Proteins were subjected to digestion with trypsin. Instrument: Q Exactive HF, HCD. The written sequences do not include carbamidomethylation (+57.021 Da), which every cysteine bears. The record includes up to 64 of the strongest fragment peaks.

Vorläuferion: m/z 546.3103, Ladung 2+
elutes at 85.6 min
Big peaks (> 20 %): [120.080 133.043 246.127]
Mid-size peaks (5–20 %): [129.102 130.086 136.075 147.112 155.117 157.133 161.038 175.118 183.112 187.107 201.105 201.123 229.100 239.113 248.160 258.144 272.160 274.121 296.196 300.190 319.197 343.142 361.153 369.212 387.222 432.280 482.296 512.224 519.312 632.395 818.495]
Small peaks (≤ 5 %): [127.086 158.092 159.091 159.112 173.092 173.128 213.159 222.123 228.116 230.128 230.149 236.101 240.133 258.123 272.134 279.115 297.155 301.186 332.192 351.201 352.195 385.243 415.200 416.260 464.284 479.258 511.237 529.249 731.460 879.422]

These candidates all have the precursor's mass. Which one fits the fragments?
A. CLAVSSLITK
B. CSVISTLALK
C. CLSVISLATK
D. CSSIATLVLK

C - CLSVISLATK. A count of matched b and y ions gives 4 for A, 2 for B, 10 for C and 1 for D.

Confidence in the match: 0.99
Identified fragments: 147.112 y1 | 248.160 y2 | 319.197 y3 | 432.280 y4 | 519.312 y5 | 632.395 y6 | 731.460 y7 | 818.495 y8 | 274.121 b2 | 361.153 b3 | 129.102 y1-H2O | 130.086 y1-NH3 | 230.149 y2-H2O | 301.186 y3-H2O | 343.142 b3-H2O | 133.043 a1 | 246.127 a2 | 159.112 int(SV-CO) | 173.092 int(AT) | 173.128 int(LS-CO) | 183.112 int(LS-H2O) | 187.107 int(SV) | 201.123 int(LS) | 213.159 int(VI) | 272.160 int(SLA) | 300.190 int(LSV) | 385.243 int(ISLA) | 387.222 int(SVIS)